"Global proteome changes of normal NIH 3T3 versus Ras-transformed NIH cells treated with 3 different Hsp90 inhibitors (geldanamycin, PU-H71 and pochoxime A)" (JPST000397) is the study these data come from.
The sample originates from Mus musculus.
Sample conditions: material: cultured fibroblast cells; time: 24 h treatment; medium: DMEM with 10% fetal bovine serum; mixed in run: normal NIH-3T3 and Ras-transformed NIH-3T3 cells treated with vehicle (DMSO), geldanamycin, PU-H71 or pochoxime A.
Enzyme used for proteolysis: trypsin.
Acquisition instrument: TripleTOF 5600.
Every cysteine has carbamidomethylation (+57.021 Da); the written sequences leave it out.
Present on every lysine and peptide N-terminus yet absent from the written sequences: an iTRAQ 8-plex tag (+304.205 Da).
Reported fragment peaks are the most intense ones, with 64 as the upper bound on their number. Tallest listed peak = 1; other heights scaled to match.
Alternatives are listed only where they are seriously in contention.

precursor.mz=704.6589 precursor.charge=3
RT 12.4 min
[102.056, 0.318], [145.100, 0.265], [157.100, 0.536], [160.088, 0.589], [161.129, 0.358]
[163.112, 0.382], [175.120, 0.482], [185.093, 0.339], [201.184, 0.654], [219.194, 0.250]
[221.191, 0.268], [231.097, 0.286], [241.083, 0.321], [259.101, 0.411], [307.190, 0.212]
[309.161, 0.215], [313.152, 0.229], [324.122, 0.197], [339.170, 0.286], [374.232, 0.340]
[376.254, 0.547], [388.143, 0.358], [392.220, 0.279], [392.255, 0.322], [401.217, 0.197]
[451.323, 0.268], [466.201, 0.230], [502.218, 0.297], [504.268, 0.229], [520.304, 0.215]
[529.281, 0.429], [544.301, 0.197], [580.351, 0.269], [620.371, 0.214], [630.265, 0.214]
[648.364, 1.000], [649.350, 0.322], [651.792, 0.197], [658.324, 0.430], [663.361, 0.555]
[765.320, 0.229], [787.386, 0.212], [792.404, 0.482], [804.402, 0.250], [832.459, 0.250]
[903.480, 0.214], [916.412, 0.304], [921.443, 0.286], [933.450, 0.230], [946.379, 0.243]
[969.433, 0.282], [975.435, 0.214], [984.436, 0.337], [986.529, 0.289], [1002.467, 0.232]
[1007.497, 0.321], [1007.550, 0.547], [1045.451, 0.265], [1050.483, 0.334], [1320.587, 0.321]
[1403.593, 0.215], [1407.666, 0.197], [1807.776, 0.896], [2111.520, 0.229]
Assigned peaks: y1+ +R at 175.12; y6+ at 804.40; y7+ +E at 933.45; y10+ +EEE at 1320.59; b1+ +A at 376.25; b4+ +GTE at 663.36; b5+ +E at 792.40; b6+ +E at 921.44; b7+ +E at 1050.48; b14++ at 969.43; y4-NH3+ at 529.28; y5-NH3+ at 658.32; y6-NH3+ at 787.39; y7-NH3+ at 916.41; y8-NH3+ at 1045.45; y10-H2O++ at 651.79; immonium E at 102.06
Leading candidate: AGTEEEEEEEEQSRR (firm, 99%)
PTMs: only the fixed ones
Formula: C76[13C]7H134N25[15N]O38
Monoisotopic mass: 2110.9558 Da
Error: -0.4 ppm
Explained intensity: 28%
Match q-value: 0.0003
Species: Mus musculus
Measured neutral mass: 2110.955 Da
Residues the ladder does not order: G2-E4, E10-R14